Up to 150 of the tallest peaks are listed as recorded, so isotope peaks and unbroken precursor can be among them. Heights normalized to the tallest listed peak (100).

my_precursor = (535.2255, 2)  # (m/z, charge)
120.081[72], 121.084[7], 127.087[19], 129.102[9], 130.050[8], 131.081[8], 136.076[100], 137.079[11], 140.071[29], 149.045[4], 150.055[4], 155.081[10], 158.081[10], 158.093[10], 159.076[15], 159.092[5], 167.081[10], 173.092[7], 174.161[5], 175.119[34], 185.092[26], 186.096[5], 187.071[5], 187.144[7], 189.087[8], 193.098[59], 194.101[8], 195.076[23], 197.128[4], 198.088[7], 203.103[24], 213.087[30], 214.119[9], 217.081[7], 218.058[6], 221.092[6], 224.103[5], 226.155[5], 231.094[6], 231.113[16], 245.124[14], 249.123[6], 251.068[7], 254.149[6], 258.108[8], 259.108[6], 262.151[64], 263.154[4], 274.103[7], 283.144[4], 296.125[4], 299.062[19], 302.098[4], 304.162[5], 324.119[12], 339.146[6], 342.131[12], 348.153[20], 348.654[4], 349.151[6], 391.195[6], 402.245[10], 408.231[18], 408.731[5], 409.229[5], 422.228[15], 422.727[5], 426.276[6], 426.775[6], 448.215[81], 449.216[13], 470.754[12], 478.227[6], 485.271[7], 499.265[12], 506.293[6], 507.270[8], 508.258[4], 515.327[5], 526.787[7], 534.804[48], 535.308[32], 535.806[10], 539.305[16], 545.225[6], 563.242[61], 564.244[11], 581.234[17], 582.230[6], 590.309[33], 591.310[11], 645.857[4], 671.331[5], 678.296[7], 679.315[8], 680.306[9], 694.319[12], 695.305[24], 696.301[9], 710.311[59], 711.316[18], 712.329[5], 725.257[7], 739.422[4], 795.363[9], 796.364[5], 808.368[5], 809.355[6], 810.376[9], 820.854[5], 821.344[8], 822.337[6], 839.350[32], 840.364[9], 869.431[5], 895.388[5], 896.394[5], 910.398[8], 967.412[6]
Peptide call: ETEFDGESR
Conf.: high, 99%
Competing matches: -
Modified residues: none; Elemental formula: C43H64N12O20; Monoisotopic mass: 1068.4360 Da; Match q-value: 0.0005; Protein: 2,3-bisphosphoglycerate-independent phosphoglycerate mutase (gpmI, A0A918PSH8); Taxon: Echinicola pacifica; Observed mass: 1068.436 Da
What each peak is:
120.08 immonium F
121.08 immonium F M+1
158.09 y1-NH3
175.12 y1
203.10 a2
213.09 b2-H2O
231.09 b2
245.12 y2-NH3
262.15 y2
263.15 y2 M+1
274.10 internal GES
302.10 internal DGE
342.13 b3-H2O
391.20 y3
448.22 y4
449.22 y4 M+1
563.24 y5
564.24 y5 M+1
710.31 y6
711.32 y6 M+1
821.34 y7-H2O
839.35 y7

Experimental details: Digested with trypsin.